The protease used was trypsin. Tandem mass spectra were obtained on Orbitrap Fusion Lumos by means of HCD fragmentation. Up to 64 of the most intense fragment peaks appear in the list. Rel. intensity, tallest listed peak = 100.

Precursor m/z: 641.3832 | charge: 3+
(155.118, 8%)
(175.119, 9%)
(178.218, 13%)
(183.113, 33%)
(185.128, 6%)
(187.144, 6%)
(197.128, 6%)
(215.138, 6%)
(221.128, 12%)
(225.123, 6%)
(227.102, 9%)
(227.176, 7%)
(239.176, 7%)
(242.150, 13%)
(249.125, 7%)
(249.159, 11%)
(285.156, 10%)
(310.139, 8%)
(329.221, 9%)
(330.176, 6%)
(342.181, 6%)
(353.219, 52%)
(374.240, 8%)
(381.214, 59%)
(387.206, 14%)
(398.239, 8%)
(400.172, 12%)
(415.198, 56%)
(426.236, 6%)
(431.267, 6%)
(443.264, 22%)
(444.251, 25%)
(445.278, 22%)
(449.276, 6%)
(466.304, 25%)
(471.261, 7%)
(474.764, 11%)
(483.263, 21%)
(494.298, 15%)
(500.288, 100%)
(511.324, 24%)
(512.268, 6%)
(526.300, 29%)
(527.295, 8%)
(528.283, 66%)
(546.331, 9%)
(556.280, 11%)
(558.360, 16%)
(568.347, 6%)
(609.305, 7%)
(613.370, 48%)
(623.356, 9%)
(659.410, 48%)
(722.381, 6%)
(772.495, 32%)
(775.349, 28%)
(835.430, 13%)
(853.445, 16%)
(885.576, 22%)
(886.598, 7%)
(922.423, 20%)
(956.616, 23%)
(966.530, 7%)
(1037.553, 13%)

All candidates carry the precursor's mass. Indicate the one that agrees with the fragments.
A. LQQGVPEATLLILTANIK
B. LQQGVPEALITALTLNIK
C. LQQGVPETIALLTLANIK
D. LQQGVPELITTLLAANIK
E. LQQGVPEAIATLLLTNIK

C (LQQGVPETIALLTLANIK).

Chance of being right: 99%
Fragment assignments: 225.123 (b2-NH3) | 242.150 (b2) | 285.156 (internal-QGV) | 374.240 (y3) | 445.278 (y4) | 526.300 (b5) | 558.360 (y5) | 623.356 (b6) | 659.410 (y6) | 772.495 (y7) | 835.430 (b8-H2O) | 853.445 (b8) | 885.576 (y8) | 956.616 (y9) | 966.530 (b9) | 1037.553 (b10)